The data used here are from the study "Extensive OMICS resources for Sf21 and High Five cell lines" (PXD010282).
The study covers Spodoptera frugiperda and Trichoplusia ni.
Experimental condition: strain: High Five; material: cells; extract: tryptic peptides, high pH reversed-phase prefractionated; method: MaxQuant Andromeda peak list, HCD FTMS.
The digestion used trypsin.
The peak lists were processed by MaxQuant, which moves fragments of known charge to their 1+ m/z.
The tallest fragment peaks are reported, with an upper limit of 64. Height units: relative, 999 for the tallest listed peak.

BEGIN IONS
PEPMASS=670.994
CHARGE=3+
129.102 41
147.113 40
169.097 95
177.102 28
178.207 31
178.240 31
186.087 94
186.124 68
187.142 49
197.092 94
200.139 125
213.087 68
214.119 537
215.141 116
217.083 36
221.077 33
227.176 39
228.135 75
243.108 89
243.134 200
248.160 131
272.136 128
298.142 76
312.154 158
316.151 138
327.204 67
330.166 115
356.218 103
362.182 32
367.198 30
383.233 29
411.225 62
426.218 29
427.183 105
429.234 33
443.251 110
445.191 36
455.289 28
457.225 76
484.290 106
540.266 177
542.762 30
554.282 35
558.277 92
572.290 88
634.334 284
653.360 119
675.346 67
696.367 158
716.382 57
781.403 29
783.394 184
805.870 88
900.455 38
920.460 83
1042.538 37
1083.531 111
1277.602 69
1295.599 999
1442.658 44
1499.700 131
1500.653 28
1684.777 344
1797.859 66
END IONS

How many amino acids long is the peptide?
Residues: 18.

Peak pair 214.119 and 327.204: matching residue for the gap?
Between the peaks lies a gap of 113.085, matching leucine or isoleucine (L/I), for which the residue mass is 113.084.

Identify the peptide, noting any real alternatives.
VNLGQGFPDYHSPDHVTK, 99%

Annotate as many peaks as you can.
y11 at 1295.599; b2 at 214.119; y15 at 1684.777; y7 at 783.394; y6 at 696.367; y13 at 1499.700; y2 at 248.160; internal-NL-28 at 200.139; y9 at 1083.531; y4 at 484.290; internal-GQ at 186.087; b2-17 at 197.092; internal-GQG at 243.108; y14-17^2 at 805.870; y8 at 920.460; internal-NL at 228.135; y11-18 at 1277.602; internal-PD at 213.087; a2 at 186.124; b3 at 327.204; y16 at 1797.859; b7 at 716.382; y12 at 1442.658; y1-18 at 129.102; y1 at 147.113; b4-17 at 367.198

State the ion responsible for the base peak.
The signal at m/z 1295.599 corresponds to y11, namely the last 11 residues (PDYHSPDHVTK), charge 1+.